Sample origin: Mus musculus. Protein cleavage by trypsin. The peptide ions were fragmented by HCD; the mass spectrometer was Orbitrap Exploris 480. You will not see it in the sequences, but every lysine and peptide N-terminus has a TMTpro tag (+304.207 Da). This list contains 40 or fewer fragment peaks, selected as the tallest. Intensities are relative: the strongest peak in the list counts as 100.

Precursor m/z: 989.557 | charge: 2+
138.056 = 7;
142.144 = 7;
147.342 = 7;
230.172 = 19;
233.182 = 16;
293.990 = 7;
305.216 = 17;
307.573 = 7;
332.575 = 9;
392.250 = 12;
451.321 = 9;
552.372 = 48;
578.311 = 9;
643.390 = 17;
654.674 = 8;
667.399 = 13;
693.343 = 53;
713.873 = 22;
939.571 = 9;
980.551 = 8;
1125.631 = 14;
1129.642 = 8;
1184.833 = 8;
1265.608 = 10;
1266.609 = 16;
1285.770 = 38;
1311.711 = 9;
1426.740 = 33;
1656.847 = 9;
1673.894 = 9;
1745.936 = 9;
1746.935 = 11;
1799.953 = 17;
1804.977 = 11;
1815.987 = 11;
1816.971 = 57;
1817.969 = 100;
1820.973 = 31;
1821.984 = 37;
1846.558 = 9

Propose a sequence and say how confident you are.
SGEDGEKDTK, 99%

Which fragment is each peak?
305.216 (whole tag), 392.250 (b1), 451.321 (y1), 552.372 (y2), 578.311 (b3), 643.390 (y6^2), 667.399 (y3), 693.343 (b4), 713.873 (b8^2), 980.551 (precursor-H2O^2), 1285.770 (y6), 1311.711 (b7), 1426.740 (b8)

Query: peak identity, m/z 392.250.
The annotation at m/z 392.250 is b1, which stands for the first residue (S), charge 1+.

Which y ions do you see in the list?
y1, y2, y3 and y6.

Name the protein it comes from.
Matrin-3 (Matr3, Q8K310), residues 630 to 639; the same sequence is also encoded elsewhere (other genes: 1).

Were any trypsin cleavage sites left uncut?
The sequence shows 1: after K7.